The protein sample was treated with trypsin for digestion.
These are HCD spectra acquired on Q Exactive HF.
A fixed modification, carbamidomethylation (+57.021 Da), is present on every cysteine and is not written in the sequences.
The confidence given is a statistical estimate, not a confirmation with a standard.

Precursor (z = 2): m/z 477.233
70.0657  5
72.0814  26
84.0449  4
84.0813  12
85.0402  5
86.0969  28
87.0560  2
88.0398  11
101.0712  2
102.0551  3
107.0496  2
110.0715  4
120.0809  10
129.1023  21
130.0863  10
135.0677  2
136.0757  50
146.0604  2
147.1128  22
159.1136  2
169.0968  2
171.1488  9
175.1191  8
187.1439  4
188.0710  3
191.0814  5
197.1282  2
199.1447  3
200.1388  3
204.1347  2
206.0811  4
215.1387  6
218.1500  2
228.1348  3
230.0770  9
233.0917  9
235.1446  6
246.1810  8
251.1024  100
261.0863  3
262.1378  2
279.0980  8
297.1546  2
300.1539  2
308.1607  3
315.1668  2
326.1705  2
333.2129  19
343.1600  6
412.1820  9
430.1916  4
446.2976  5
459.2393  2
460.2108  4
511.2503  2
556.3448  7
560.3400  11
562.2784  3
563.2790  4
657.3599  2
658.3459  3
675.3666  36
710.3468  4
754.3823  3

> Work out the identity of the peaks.
251.1024 is a2+; 136.0757 is imm(Y); 675.3666 is y6+; 86.0969 is imm(L/I); 72.0814 is imm(V); 147.1128 is y1+; 129.1023 is y1-H2O+; 333.2129 is y3+; 84.0813 is imm(K-NH3); 560.3400 is y5+; 88.0398 is a1+; 130.0863 is y1-NH3+; 230.0770 is int. DN; 246.1810 is y2+; 279.0980 is b2+; 215.1387 is y4-NH3++; 343.1600 is int. DNI; 446.2976 is y4+; 430.1916 is int. DNIS; 200.1388 is int. NI-CO; 261.0863 is b2-H2O+; 658.3459 is y6-NH3+; 228.1348 is int. NI; 657.3599 is y6-H2O+; 297.1546 is int. NIS-H2O; 315.1668 is int. NIS; 87.0560 is imm(N)

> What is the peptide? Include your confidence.
1. DYDNISVK	almost certain

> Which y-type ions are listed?
y1, y2, y3, y4, y5 and y6.

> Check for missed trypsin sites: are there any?
There are none.